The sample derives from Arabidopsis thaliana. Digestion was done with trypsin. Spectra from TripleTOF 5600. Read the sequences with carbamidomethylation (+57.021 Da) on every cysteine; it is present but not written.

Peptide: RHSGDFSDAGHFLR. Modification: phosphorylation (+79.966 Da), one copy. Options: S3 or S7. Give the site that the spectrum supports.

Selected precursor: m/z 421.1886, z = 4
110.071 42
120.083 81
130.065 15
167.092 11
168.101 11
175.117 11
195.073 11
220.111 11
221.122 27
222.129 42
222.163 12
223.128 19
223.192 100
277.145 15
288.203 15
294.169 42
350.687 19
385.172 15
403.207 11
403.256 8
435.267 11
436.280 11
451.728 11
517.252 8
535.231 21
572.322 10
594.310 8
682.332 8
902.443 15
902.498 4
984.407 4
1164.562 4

Ion evidence (y8++ at 451.728, y8 at 902.443 and y10 at 1164.562) fits S3, not S7. The residue carrying it is S3: RHS(ph)GDFSDAGHFLR.

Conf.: 0.98
Assigned peaks: {"imm. H": 110.07, "imm. F": 120.08, "y1": 175.12, "b2-NH3": 277.15, "y2": 288.20, "b2": 294.17, "b7-H3PO4++": 385.17, "y3": 435.27, "y8++": 451.73, "b5-H3PO4": 535.23, "y4": 572.32, "y8": 902.44, "y10": 1164.56}